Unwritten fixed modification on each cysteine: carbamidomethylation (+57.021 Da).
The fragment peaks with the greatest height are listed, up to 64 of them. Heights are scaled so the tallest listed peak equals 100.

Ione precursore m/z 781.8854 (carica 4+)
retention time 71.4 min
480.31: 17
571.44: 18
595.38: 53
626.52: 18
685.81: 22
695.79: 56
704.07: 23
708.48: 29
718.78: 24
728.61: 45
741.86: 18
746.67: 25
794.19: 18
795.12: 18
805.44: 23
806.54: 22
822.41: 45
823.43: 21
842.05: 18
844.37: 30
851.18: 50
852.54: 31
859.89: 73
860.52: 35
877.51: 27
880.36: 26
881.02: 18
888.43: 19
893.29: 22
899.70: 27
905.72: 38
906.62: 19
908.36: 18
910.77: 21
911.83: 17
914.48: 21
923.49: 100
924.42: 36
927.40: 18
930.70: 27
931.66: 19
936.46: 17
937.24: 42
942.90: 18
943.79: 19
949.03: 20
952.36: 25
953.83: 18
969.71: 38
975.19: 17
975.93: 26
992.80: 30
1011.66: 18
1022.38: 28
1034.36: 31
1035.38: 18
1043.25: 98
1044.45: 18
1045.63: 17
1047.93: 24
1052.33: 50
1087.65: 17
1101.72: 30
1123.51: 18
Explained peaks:
mz,ion
480.31,y4
595.38,y5
704.07,y13++
708.48,y6
805.44,y7-NH3 or b8-H2O
822.41,y7
859.89,b16++
908.36,b17++
923.49,y8
1052.33,b20++
1101.72,b21++
1123.51,y10
Leading candidate: AESADYSVTGHYPLNLPSVTVTNLDTFGR
Match probability: 99%
Formula: C138H210N36O47
Monoisotopic mass: 3123.5149 Da
Error: -0.8 ppm
Share of listed intensity explained: 26%
Bond coverage: 9 of 28
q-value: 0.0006
Precursor neutral mass: 3123.512 Da
Order not fixed by the main ion series: A1-L16, S18-V19, T26-R29

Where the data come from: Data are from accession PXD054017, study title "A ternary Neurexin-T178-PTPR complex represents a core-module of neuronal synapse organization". The study covers Mus musculus and Rattus norvegicus. Experimental condition: material: brain membrane fraction; treatment: control IgG affinity purification; method: Orbitrap Elite, CID top10. The sample was digested using trypsin. Method used for fragmentation: CID. MS2 resolution: low (0.5 m/z tolerance).